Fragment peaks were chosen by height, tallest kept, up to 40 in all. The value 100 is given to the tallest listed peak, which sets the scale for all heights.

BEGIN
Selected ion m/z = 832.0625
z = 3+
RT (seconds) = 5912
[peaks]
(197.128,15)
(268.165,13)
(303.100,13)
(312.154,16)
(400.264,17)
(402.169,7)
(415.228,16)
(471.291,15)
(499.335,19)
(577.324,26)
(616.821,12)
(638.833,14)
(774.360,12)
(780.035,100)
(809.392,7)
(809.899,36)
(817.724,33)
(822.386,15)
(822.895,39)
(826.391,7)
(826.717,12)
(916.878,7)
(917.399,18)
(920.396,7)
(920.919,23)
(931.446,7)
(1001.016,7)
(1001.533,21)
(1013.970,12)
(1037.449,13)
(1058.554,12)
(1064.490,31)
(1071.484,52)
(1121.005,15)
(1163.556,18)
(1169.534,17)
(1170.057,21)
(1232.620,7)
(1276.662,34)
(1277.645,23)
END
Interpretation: [+43.0058]-LPVDSVFNKFEDEDSDDVPRK
Match probability: 90%
Organism: Homo sapiens
Neutral mass: 2493.166 Da
Order not fixed by the main ion series: S5-V6, F7-E13, D14-D17, P19-K21
Annotation: y_3 (400.264) | y_4 (499.335) | y_8 (931.446) | y_15^2+ (920.919) | y_17^2+ (1013.970) | y_18^2+ (1071.484) | y_19^2+ (1121.005) | y_20^2+ (1169.534) | y_20^3+ (780.035) | parent-17^3+ (826.391) | internal PVD (312.154) | parent-17^3+ 13C (826.717)

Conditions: Sampled organism(s): Homo sapiens. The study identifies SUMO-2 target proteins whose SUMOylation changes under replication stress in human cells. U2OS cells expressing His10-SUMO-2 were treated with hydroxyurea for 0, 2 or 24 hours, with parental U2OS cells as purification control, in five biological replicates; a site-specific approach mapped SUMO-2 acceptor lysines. The sample: strain: U2OS; treatment: untreated; time: 0 h; extract: His10-SUMO-2 conjugate purification (denaturing). Protease used: trypsin. Note that fragmentation was by HCD.